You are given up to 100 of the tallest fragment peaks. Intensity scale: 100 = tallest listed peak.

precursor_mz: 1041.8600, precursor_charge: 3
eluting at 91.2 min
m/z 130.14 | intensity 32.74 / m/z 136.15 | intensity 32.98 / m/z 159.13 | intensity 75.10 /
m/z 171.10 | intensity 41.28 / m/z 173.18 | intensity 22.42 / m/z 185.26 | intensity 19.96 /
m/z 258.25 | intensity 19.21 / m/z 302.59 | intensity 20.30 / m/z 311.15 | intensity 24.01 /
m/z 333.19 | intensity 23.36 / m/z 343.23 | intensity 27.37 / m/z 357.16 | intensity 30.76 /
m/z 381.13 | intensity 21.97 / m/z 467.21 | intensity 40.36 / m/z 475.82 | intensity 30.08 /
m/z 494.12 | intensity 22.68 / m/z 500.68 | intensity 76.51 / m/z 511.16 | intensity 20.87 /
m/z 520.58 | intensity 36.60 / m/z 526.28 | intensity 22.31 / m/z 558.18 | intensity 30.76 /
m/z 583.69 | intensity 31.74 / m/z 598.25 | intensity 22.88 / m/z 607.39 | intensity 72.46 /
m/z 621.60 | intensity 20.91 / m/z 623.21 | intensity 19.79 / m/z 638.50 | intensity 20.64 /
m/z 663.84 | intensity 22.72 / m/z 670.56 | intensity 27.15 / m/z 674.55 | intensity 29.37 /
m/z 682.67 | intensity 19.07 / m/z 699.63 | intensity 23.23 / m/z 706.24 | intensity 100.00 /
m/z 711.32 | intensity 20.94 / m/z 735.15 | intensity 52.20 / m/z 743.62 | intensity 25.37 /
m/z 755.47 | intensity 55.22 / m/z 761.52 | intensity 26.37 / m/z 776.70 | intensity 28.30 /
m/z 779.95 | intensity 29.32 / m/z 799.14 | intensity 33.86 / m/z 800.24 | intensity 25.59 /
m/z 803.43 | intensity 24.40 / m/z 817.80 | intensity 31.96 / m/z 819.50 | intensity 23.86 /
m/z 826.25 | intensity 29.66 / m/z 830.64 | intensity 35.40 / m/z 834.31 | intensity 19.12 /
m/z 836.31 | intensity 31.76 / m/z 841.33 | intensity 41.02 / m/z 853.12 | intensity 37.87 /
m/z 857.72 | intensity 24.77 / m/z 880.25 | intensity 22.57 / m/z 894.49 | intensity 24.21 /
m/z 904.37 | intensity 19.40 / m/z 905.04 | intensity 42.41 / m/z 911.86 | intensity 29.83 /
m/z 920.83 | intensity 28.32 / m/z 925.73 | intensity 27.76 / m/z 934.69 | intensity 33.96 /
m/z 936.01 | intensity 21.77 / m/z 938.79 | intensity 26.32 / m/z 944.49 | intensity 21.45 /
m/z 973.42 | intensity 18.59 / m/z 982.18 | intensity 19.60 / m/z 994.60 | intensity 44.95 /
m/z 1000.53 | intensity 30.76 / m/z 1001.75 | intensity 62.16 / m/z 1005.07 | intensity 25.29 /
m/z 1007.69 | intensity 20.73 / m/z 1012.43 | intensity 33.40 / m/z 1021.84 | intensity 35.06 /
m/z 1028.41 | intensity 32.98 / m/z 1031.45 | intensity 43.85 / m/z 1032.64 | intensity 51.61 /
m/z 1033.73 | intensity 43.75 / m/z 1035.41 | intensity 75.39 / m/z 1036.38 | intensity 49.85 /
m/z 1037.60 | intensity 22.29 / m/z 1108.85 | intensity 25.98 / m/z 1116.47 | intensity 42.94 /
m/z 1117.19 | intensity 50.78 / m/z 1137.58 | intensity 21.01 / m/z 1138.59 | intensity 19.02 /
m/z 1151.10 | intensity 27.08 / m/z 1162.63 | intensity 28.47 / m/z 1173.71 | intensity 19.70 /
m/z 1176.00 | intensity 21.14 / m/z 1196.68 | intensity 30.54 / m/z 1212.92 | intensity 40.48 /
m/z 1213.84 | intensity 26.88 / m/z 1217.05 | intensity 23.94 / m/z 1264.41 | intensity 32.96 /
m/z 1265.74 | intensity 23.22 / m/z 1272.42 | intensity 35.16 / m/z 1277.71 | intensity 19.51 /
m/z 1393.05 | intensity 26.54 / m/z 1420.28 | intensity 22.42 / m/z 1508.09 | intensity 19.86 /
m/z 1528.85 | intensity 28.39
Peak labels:
y3 333.19
y9 1000.53
y11 1212.92
y14++ 799.14
y17++ 994.60
b2 185.26
b9++ 475.82
b15++ 857.72
b18++ 1005.07
y2-H2O 258.25
imm Y 136.15
imm W 159.13
y11 M+1 1213.84
Best hit: ALELTHTLAADVEYWPTPDPTLVQEGTR
Confidence: 90%
Formula: C140H215N35O46 | Theoretical neutral mass: 3122.5560 Da | Share of listed intensity explained: 13% | Bonds covered: 9 of 27 | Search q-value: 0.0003 | Protein match: Low molecular weight phosphatase family protein (BK022_14905, A0A1S1P475) | Organism: Methylorubrum extorquens | Neutral mass: 3122.558 Da | Order not fixed by the main ion series: A1-L2, E3-A9, A10-D11, V12-Y14, P16-T17, P20-E25, G26-R28

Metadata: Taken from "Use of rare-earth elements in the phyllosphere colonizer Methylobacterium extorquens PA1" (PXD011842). The sample comes from Methylorubrum extorquens PA1. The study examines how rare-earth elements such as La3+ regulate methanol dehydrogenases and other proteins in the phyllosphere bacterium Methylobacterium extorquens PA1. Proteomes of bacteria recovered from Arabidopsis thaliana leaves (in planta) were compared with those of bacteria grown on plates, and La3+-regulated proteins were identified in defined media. enzyme=trypsin. Mass spectrometer: Orbitrap Fusion. Fragmentation method: HCD. Fragment tolerance: 0.5 m/z.